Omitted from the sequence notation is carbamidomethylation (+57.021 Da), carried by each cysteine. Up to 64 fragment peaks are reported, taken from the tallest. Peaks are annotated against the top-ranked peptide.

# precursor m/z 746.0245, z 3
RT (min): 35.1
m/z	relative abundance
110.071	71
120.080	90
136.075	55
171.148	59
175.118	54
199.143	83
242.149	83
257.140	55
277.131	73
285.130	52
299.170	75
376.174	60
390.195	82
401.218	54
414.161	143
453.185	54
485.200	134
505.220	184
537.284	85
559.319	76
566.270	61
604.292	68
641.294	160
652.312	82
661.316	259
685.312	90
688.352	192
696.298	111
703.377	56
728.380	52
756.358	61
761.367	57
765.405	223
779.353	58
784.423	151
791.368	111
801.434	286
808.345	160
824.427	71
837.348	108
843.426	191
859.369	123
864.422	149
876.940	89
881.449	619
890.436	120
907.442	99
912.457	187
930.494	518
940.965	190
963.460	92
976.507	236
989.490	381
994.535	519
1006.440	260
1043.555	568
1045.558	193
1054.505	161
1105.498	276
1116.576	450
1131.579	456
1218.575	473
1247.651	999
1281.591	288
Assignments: 390.195 = y3 +NEK, 505.220 = y4 +N(deam), 604.292 = y5 +V, 661.316 = y6 +G, 808.345 = y7 +M(ox), 199.143 = b2 +VV, 1218.575 = y11-CH4SO, 171.148 = a2, 120.080 = immonium F
Top candidate: VVISAPSNDAPMFVM(ox)GVN(deam)NEK
P(correct): 50%
Neutral mass: 2235.052 Da

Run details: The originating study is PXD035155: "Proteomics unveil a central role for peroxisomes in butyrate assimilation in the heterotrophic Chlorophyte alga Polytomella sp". The analysed material came from Polytomella sp. SAG 198.80. The sample: strain: SAG 198.80; material: cells; medium: HBP medium with butyrate (1 gC/L); time: exponential growth phase. The protease used was trypsin. Recorded on Q Exactive HF.